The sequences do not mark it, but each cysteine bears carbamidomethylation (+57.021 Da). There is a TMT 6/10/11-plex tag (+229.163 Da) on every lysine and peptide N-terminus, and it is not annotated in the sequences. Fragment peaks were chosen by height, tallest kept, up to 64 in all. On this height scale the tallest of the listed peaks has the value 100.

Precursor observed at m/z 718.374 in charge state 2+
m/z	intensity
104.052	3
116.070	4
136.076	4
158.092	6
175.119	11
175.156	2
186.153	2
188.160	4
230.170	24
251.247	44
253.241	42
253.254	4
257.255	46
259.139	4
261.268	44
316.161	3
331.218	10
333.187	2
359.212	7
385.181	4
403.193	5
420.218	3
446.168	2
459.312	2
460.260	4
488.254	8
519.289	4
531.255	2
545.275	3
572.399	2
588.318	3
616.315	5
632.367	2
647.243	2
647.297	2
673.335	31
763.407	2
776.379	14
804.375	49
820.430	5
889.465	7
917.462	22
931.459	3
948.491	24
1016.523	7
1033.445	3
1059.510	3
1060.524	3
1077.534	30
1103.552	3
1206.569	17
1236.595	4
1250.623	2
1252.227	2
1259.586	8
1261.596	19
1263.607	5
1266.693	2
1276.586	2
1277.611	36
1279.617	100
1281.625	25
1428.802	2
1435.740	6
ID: EDGAAMIVTGSR - 70%
Observed mass: 1434.733 Da
Fragment ions:
m/z 175.119: y1
m/z 420.218: y4
m/z 519.289: y5
m/z 632.367: y6
m/z 763.407: y7
m/z 1077.534: y11
m/z 359.212: b1
m/z 531.255: b3
m/z 673.335: b5
m/z 804.375: b6
m/z 917.462: b7
m/z 1016.523: b8
m/z 158.092: y1-NH3
m/z 403.193: y4-NH3
m/z 1059.510: y11-H2O
m/z 1060.524: y11-NH3
m/z 331.218: a1
m/z 776.379: a6
m/z 889.465: a7
m/z 1435.740: precursor
m/z 104.052: Imm-M
m/z 230.170: tag ion

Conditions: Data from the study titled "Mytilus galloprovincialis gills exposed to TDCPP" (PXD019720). Sample from Mytilus galloprovincialis. Sample details: run type: fraction series; material: gills; mixed conditions: control, solvent control (acetone) and TDCPP 10 µg/L at 7 and 28 days; extract: high pH reversed-phase peptide fraction; fraction: fraction 2. The digest was prepared with trypsin. Acquisition was done on LTQ Orbitrap Elite.